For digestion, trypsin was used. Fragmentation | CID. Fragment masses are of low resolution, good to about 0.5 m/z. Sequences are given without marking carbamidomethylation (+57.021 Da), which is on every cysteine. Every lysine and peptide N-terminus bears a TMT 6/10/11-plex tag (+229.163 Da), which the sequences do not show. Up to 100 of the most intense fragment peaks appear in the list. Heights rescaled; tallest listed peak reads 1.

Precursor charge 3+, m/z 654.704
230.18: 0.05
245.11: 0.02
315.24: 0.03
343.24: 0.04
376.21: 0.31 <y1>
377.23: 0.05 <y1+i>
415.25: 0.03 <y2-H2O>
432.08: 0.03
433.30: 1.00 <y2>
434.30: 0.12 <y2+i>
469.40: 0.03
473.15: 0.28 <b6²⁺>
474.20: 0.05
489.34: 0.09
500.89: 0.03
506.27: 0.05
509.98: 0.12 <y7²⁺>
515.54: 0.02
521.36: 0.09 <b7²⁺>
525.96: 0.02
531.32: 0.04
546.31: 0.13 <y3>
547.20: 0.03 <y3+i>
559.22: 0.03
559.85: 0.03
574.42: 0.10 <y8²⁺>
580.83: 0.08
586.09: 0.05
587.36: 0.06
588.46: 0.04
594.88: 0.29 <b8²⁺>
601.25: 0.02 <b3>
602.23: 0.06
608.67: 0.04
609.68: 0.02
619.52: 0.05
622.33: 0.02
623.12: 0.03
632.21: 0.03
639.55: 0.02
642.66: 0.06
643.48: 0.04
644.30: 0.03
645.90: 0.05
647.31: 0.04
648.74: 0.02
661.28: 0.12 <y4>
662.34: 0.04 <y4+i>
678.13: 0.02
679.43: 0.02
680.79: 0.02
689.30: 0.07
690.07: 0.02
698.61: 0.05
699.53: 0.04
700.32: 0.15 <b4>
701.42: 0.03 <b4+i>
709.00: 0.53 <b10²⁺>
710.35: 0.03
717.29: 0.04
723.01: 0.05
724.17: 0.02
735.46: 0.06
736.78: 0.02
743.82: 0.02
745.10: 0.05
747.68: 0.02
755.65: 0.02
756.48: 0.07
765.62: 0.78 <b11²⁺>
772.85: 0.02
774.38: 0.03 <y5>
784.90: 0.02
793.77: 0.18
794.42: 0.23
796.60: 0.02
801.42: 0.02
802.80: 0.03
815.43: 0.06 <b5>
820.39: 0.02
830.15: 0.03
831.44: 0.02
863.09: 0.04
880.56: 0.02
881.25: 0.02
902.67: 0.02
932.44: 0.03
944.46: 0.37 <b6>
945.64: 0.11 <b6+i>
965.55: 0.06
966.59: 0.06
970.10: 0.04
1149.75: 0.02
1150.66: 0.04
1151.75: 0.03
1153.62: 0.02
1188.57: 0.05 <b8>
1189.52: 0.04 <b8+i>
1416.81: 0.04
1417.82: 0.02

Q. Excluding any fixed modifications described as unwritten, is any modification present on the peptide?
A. No reportable modification.

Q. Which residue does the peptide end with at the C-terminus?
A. Lysine, i.e. K.

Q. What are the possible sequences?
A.
- EELVDEPFLDLGK: 0.99